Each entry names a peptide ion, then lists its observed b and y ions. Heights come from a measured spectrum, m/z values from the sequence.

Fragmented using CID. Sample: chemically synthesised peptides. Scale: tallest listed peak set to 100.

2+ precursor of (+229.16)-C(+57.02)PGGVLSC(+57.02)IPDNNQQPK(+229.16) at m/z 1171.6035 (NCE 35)
376.276, Intensität 8 [y1]
390.201, Intensität 27 [b1]
473.328, Intensität 100 [y2]
544.275, Intensität 4 [b3]
585.309, Intensität 2 [y8++]
601.387, Intensität 23 [y3]
700.365, Intensität 31 [b5]
721.867, Intensität 1 [y10++]
729.446, Intensität 8 [y4]
813.449, Intensität 38 [b6]
843.489, Intensität 11 [y5]
899.970, Intensität 1 [y14++]
900.481, Intensität 23 [b7]
957.531, Intensität 98 [y6]
977.007, Intensität 23 [y16++]
1060.512, Intensität 66 [b8]
1072.558, Intensität 10 [y7]
1173.596, Intensität 14 [b9]
1270.649, Intensität 3 [b10]
1282.695, Intensität 17 [y9]
1385.675, Intensität 69 [b11]
1442.726, Intensität 16 [y10]
1499.718, Intensität 6 [b12]
1529.758, Intensität 33 [y11]
1613.761, Intensität 7 [b13]
1642.842, Intensität 18 [y12]
1741.910, Intensität 15 [y13]
1798.932, Intensität 3 [y14]
1855.953, Intensität 1 [y15]
1869.879, Intensität 42 [b15]
1953.006, Intensität 27 [y16]
1966.931, Intensität 1 [b16]

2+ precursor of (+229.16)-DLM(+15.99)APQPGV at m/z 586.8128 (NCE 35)
272.160, Intensität 57 [y3]
458.281, Intensität 1 [b2]
497.272, Intensität 10 [y5]
568.309, Intensität 5 [y6]
605.317, Intensität 3 [b3]
676.354, Intensität 13 [b4]
901.465, Intensität 100 [b6]

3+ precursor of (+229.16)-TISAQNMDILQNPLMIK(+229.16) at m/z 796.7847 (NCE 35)
367.246, Intensität 12 [y4++]
376.276, Intensität 93 [y1]
415.772, Intensität 10 [y5++]
444.302, Intensität 12 [b2]
472.794, Intensität 17 [y6++]
489.360, Intensität 54 [y2]
531.334, Intensität 5 [b3]
536.823, Intensität 15 [y7++]
593.365, Intensität 20 [y8++]
602.371, Intensität 98 [b4]
620.400, Intensität 37 [y3]
649.907, Intensität 12 [y9++]
707.420, Intensität 12 [y10++]
730.430, Intensität 41 [b5]
733.484, Intensität 22 [y4]
772.941, Intensität 27 [y11++]
830.537, Intensität 100 [y5]
844.473, Intensität 7 [b6]
929.510, Intensität 7 [y14++]
944.580, Intensität 56 [y6]
973.026, Intensität 5 [y15++]
975.513, Intensität 10 [b7]
1029.568, Intensität 5 [y16++]
1072.639, Intensität 29 [y7]
1090.540, Intensität 20 [b8]
1185.723, Intensität 10 [y8]
1203.624, Intensität 29 [b9]
1316.708, Intensität 12 [b10]
1444.767, Intensität 10 [b11]
1558.810, Intensität 12 [b12]

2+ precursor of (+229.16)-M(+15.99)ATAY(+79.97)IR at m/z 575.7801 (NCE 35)
175.119, Intensität 28 [y1]
288.203, Intensität 9 [y2]
301.639, Intensität 1 [y4++]
377.206, Intensität 46 [b1]
448.243, Intensität 24 [b2]
531.233, Intensität 30 [y3]
549.290, Intensität 30 [b3]
602.270, Intensität 33 [y4]
620.328, Intensität 27 [b4]
703.317, Intensität 69 [y5]
774.355, Intensität 100 [y6]
863.357, Intensität 35 [b5]
976.441, Intensität 68 [b6]

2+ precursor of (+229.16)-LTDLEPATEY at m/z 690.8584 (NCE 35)
311.124, Intensität 4 [y2]
343.254, Intensität 3 [b1]
412.171, Intensität 4 [y3]
559.329, Intensität 1 [b3]
580.261, Intensität 76 [y5]
672.413, Intensität 7 [b4]
709.304, Intensität 3 [y6]
801.456, Intensität 100 [b5]
822.388, Intensität 2 [y7]
937.415, Intensität 1 [y8]
969.545, Intensität 10 [b7]
1038.463, Intensität 6 [y9]
1070.593, Intensität 13 [b8]
1199.636, Intensität 2 [b9]

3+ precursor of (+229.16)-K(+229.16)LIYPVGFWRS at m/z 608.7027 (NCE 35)
294.218, Intensität 26 [b1++]
350.760, Intensität 57 [b2++]
407.302, Intensität 100 [b3++]
424.724, Intensität 6 [y7++]
448.230, Intensität 2 [y3]
488.833, Intensität 71 [b4++]
506.256, Intensität 5 [y8++]
537.360, Intensität 13 [b5++]
587.428, Intensität 38 [b1]
595.299, Intensität 3 [y4]
615.405, Intensität 22 [b7++]
652.320, Intensität 21 [y5]
688.939, Intensität 36 [b8++]
700.512, Intensität 6 [b2]
751.389, Intensität 9 [y6]
781.979, Intensität 6 [b9++]
813.596, Intensität 10 [b3]
848.441, Intensität 77 [y7]
976.660, Intensität 10 [b4]
1011.505, Intensität 38 [y8]
1124.589, Intensität 7 [y9]
1237.673, Intensität 3 [y10]

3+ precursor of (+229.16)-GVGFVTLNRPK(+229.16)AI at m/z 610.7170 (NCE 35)
287.192, Intensität 11 [b1]
329.228, Intensität 9 [y4++]
386.260, Intensität 27 [b2]
407.279, Intensität 12 [y5++]
443.282, Intensität 11 [b3]
464.301, Intensität 8 [y6++]
520.843, Intensität 5 [y7++]
560.397, Intensität 15 [y3]
571.366, Intensität 17 [y8++]
587.351, Intensität 50 [b9++]
590.350, Intensität 50 [b4]
620.901, Intensität 6 [y9++]
635.877, Intensität 2 [b10++]
657.450, Intensität 100 [y4]
689.418, Intensität 30 [b5]
694.435, Intensität 12 [y10++]
722.945, Intensität 53 [y11++]
772.480, Intensität 36 [y12++]
790.466, Intensität 33 [b6]
813.551, Intensität 3 [y5]
814.506, Intensität 11 [b11++]
850.025, Intensität 6 [b12++]
903.550, Intensität 9 [b7]
927.594, Intensität 8 [y6]
1017.593, Intensität 6 [b8]
1040.678, Intensität 2 [y7]
1141.725, Intensität 6 [y8]
1173.694, Intensität 2 [b9]
1240.794, Intensität 3 [y9]
1387.862, Intensität 2 [y10]

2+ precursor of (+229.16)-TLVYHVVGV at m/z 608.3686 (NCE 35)
274.176, Intensität 1 [y3]
386.721, Intensität 1 [y7++]
422.250, Intensität 83 [b5++]
471.784, Intensität 100 [b6++]
510.303, Intensität 2 [y5]
521.318, Intensität 66 [b7++]
543.370, Intensität 10 [b3]
549.829, Intensität 48 [b8++]
673.367, Intensität 6 [y6]
706.434, Intensität 18 [b4]
843.493, Intensität 7 [b5]
942.561, Intensität 5 [b6]

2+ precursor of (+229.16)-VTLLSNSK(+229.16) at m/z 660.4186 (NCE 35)
329.239, Intensität 42 [b1]
376.276, Intensität 18 [y1]
430.286, Intensität 38 [b2]
463.308, Intensität 25 [y2]
543.370, Intensität 94 [b3]
577.351, Intensität 33 [y3]
664.383, Intensität 14 [y4]
743.486, Intensität 21 [b5]
777.467, Intensität 71 [y5]
857.529, Intensität 11 [b6]
890.551, Intensität 35 [y6]
944.561, Intensität 10 [b7]
991.599, Intensität 100 [y7]

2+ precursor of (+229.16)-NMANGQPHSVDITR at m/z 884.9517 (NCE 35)
276.167, Intensität 2 [y2]
344.213, Intensität 15 [b1]
389.251, Intensität 41 [y3]
475.254, Intensität 19 [b2]
504.278, Intensität 10 [y4]
526.778, Intensität 3 [y9++]
540.266, Intensität 4 [b8++]
546.291, Intensität 17 [b3]
583.782, Intensität 7 [b9++]
603.346, Intensität 7 [y5]
633.317, Intensität 2 [b10++]
660.334, Intensität 24 [b4]
690.378, Intensität 35 [y6]
713.349, Intensität 2 [y13++]
717.355, Intensität 15 [b5]
747.372, Intensität 7 [b12++]
797.896, Intensität 6 [b13++]
827.437, Intensität 10 [y7]
845.414, Intensität 100 [b6]
924.490, Intensität 99 [y8]
942.466, Intensität 3 [b7]
1052.548, Intensität 3 [y9]
1079.525, Intensität 13 [b8]
1109.570, Intensität 22 [y10]
1166.557, Intensität 5 [b9]
1223.613, Intensität 20 [y11]
1265.626, Intensität 7 [b10]
1294.650, Intensität 19 [y12]
1380.653, Intensität 38 [b11]
1425.690, Intensität 11 [y13]
1493.737, Intensität 3 [b12]
1594.785, Intensität 6 [b13]

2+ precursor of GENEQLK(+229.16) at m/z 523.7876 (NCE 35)
187.071, Intensität 1 [b2]
301.114, Intensität 4 [b3]
373.734, Intensität 2 [y4++]
376.276, Intensität 100 [y1]
430.157, Intensität 14 [b4]
430.756, Intensität 21 [y5++]
489.360, Intensität 59 [y2]
495.277, Intensität 4 [y6++]
558.215, Intensität 21 [b5]
617.418, Intensität 28 [y3]
671.299, Intensität 46 [b6]
746.461, Intensität 6 [y4]
860.504, Intensität 2 [y5]

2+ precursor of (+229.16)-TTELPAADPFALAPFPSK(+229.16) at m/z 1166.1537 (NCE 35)
376.276, Intensität 4 [y1]
432.266, Intensität 2 [b2]
463.308, Intensität 1 [y2]
560.361, Intensität 34 [y3]
561.308, Intensität 30 [b3]
674.392, Intensität 33 [b4]
707.429, Intensität 5 [y4]
771.445, Intensität 2 [b5]
804.482, Intensität 64 [y5]
829.461, Intensität 1 [y14++]
842.482, Intensität 7 [b6]
875.519, Intensität 26 [y6]
886.003, Intensität 1 [y15++]
913.519, Intensität 11 [b7]
988.603, Intensität 10 [y7]
1028.546, Intensität 100 [b8]
1059.640, Intensität 7 [y8]
1125.599, Intensität 3 [b9]
1206.708, Intensität 1 [y9]
1272.667, Intensität 3 [b10]
1303.761, Intensität 72 [y10]
1343.704, Intensität 8 [b11]
1418.788, Intensität 7 [y11]
1456.788, Intensität 16 [b12]
1489.825, Intensität 3 [y12]
1527.826, Intensität 24 [b13]
1560.862, Intensität 1 [y13]
1657.915, Intensität 18 [y14]
1770.999, Intensität 3 [y15]
1771.947, Intensität 8 [b15]

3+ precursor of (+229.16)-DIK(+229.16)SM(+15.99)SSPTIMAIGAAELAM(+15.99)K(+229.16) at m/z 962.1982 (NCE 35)
345.197, Intensität 11 [b1]
376.276, Intensität 25 [y1]
458.281, Intensität 3 [b2]
489.778, Intensität 3 [y7++]
523.311, Intensität 11 [y2]
574.831, Intensität 3 [y9++]
594.348, Intensität 19 [y3]
612.339, Intensität 8 [b7++]
660.865, Intensität 6 [b8++]
707.432, Intensität 17 [y4]
711.389, Intensität 11 [b9++]
732.412, Intensität 6 [y12++]
767.931, Intensität 22 [b10++]
782.936, Intensität 3 [y13++]
815.539, Intensität 11 [b3]
831.462, Intensität 8 [y14++]
833.451, Intensität 47 [b11++]
836.475, Intensität 42 [y5]
868.970, Intensität 100 [b12++]
874.978, Intensität 3 [y15++]
902.571, Intensität 8 [b4]
907.512, Intensität 25 [y6]
918.494, Intensität 25 [y16++]
925.512, Intensität 78 [b13++]
954.023, Intensität 19 [b14++]
978.549, Intensität 17 [y7]
989.541, Intensität 39 [b15++]
992.012, Intensität 3 [y17++]
1025.060, Intensität 33 [b16++]
1035.571, Intensität 47 [y8]
1049.607, Intensität 3 [b5]
1089.581, Intensität 50 [b17++]
1136.639, Intensität 6 [b6]
1146.123, Intensität 47 [b18++]
1148.655, Intensität 17 [y9]
1181.642, Intensität 44 [b19++]
1219.692, Intensität 11 [y10]
1223.671, Intensität 11 [b7]
1255.159, Intensität 14 [b20++]
1270.699, Intensität 6 [y20++]
1320.723, Intensität 3 [b8]
1350.732, Intensität 8 [y11]

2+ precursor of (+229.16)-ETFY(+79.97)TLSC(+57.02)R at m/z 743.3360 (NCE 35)
318.660, Intensität 3 [y5++]
335.150, Intensität 31 [y2]
359.213, Intensität 66 [b1]
422.182, Intensität 42 [y3]
460.260, Intensität 23 [b2]
513.709, Intensität 2 [y7++]
535.266, Intensität 18 [y4]
607.329, Intensität 20 [b3]
636.313, Intensität 27 [y5]
850.359, Intensität 25 [b4]
879.343, Intensität 23 [y6]
951.406, Intensität 22 [b5]
1026.411, Intensität 39 [y7]
1064.490, Intensität 51 [b6]
1127.459, Intensität 100 [y8]
1151.522, Intensität 12 [b7]
1311.553, Intensität 33 [b8]